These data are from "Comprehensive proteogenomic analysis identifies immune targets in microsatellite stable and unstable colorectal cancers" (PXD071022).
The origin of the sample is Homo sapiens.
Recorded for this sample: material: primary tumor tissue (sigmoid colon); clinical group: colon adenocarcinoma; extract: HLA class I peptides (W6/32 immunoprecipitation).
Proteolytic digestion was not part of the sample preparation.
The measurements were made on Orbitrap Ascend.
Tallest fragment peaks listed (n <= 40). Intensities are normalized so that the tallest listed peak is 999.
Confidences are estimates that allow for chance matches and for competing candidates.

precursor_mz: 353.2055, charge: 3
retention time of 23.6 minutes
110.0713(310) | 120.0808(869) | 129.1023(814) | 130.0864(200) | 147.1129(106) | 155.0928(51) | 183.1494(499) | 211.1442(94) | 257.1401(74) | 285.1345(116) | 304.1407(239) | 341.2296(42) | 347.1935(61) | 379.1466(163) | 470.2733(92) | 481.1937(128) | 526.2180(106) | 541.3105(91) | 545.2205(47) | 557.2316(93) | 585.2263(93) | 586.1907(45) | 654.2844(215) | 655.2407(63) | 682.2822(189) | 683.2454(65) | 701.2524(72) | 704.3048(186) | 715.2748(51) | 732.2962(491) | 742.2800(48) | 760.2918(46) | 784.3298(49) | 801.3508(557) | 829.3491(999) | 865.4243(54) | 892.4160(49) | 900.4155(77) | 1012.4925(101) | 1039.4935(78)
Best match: RLAEAAVAEK
Probability correct: 90%
Not ruled out: none
Modified residues: none
Molecular formula: C45H80N14O15
Error: +1.8 ppm
Matched intensity: 18%
Backbone bonds with an ion: 5 of 9
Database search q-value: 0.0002
Source protein: Integrator complex subunit 1 (INTS1, Q8N201)
Location: 91-100
Protein's organism: Homo sapiens
Measured neutral mass: 1056.595 Da
Stretches of unproven order: R1-A3, A6-V7, A8-E9
Assignments:
110.0713(310) ? | 120.0808(869) ? | 129.1023(814) y1-H2O | 130.0864(200) y1-NH3 | 147.1129(106) y1 | 155.0928(51) ? | 183.1494(499) ? | 211.1442(94) ? | 257.1401(74) ? | 285.1345(116) ? | 304.1407(239) ? | 341.2296(42) b3 | 347.1935(61) y3 | 379.1466(163) ? | 470.2733(92) b4 | 481.1937(128) ? | 526.2180(106) ? | 541.3105(91) b5 | 545.2205(47) ? | 557.2316(93) ? | 585.2263(93) ? | 586.1907(45) ? | 654.2844(215) ? | 655.2407(63) ? | 682.2822(189) ? | 683.2454(65) ? | 701.2524(72) ? | 704.3048(186) ? | 715.2748(51) ? | 732.2962(491) ? | 742.2800(48) ? | 760.2918(46) ? | 784.3298(49) ? | 801.3508(557) ? | 829.3491(999) ? | 865.4243(54) ? | 892.4160(49) ? | 900.4155(77) ? | 1012.4925(101) ? | 1039.4935(78) ?